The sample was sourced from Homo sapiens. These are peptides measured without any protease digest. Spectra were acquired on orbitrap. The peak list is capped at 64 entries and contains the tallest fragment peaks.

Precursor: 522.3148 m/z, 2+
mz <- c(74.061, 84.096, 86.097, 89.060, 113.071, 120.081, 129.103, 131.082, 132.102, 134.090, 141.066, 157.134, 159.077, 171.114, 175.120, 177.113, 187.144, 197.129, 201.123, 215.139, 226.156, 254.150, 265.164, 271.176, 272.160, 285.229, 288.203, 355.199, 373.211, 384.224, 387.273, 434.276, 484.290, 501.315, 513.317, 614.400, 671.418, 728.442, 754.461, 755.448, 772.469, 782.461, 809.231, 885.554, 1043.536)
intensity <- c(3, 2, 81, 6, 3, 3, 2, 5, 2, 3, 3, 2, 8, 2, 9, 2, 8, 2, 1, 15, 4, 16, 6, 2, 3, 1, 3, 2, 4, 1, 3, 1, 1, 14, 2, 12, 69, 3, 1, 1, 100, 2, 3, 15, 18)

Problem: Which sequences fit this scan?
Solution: GTITGLNVLR
Chance of being right: 0.99

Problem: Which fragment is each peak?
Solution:
74.06  immonium T
86.10  immonium L/I
131.08  a2+
141.07  b2-H2O+
159.08  b2+
171.11  internal-GL
175.12  y1+
187.14  internal-TI-CO
197.13  internal-TI-H2O
215.14  internal-TI
254.15  b3-H2O+
271.18  y2-NH3+
272.16  b3+
288.20  y2+
355.20  b4-H2O+
373.21  b4+
384.22  internal-GLNV
387.27  y3+
434.28  y8-H2O++
484.29  y4-NH3+
501.32  y4+
614.40  y5+
671.42  y6+
754.46  y7-H2O+
755.45  y7-NH3+
772.47  y7+
885.55  y8+

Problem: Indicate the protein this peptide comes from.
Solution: Heat shock-related 70 kDa protein 2 (HSPA2, P54652), residues 163 to 172.